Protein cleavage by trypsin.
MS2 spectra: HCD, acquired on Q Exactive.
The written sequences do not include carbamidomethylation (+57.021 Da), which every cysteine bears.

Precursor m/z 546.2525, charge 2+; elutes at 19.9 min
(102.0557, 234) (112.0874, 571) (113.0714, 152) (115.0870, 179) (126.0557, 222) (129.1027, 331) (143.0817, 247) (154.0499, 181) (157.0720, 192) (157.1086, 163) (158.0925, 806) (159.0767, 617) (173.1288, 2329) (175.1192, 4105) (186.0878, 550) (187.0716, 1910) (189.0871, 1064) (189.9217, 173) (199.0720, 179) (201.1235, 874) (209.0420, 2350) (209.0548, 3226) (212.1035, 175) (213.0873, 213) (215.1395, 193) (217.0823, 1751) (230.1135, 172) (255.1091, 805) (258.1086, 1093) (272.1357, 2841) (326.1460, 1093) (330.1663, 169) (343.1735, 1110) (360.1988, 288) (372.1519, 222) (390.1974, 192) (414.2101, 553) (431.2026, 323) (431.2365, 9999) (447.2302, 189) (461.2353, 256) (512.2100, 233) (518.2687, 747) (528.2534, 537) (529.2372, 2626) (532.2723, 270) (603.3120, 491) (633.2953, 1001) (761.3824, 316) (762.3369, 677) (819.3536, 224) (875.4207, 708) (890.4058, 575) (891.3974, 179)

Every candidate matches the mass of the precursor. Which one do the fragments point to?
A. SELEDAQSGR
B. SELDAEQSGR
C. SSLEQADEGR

SELEDAQSGR (A). Match counts for b and y ions: 8 for A, 6 for B and 1 for C.

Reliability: high
What each peak is: 102.0557: imm. E | 112.0874: imm. R-NH3 | 157.1086: y1-H2O | 158.0925: y1-NH3 | 175.1192: y1 | 189.0871: a2 | 199.0720: b2-H2O | 217.0823: b2 | 330.1663: b3 | 447.2302: y4 | 518.2687: y5 | 633.2953: y6 | 762.3369: y7 | 875.4207: y8